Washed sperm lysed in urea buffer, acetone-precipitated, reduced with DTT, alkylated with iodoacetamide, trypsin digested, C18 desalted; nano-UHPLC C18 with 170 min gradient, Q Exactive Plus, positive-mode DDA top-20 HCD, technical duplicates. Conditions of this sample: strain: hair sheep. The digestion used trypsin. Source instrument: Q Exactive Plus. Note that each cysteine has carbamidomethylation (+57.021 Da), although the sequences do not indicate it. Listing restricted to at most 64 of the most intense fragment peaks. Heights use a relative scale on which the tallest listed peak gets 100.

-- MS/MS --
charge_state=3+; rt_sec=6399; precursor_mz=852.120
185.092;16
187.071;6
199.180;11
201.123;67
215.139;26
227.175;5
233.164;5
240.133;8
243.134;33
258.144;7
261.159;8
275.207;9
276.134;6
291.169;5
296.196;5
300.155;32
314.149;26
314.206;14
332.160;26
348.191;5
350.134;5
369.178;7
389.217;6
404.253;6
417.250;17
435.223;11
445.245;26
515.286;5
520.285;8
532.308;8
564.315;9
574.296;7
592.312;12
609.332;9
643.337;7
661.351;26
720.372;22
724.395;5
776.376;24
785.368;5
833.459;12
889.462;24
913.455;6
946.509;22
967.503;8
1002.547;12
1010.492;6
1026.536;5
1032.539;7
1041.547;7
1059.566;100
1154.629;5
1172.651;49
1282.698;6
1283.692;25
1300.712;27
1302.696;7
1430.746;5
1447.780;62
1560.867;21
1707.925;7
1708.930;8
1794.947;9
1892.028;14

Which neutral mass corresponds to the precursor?
Take the m/z, subtract 1.00728, multiply what remains by 3, and you get 2553.338 Da.

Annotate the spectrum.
{"275.207": "y2", "404.253": "y3", "532.308": "y4", "661.351": "y5", "776.376": "y6", "889.462": "y7", "1002.547": "y8", "1059.566": "y9", "1172.651": "y10", "1300.712": "y11", "1447.780": "y12", "724.395": "y12²⁺", "1560.867": "y13", "1707.925": "y14", "1794.947": "y15", "1892.028": "y16", "946.509": "y16²⁺", "201.123": "b2", "314.206": "b3", "515.286": "y4-NH3", "258.144": "y4-NH3²⁺", "643.337": "y5-H2O", "1041.547": "y9-H2O", "1154.629": "y10-H2O", "1282.698": "y11-H2O", "1283.692": "y11-NH3", "1430.746": "y12-NH3", "296.196": "b3-H2O", "185.092": "int. PS", "187.071": "int. EG", "199.180": "int. II-CO", "215.139": "int. IE-CO", "227.175": "int. II", "233.164": "int. FL-CO", "243.134": "int. IE", "261.159": "int. FL", "276.134": "int. FQ", "300.155": "int. IEG", "314.149": "int. PSF-H2O", "332.160": "int. PSF", "348.191": "int. SFL", "350.134": "int. EGY", "389.217": "int. LFQ", "445.245": "int. PSFL", "592.312": "int. PSFLF", "720.372": "int. PSFLFQ", "1708.930": "y14 M+1"}

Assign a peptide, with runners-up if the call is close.
SIIEGYPSFLFQIGLLDEQEKK
Probability: 99%

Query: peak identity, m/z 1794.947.
Ion: y15. m/z: 1794.947. Corresponds to the last 15 residues (SFLFQIGLLDEQEKK), charge 1+.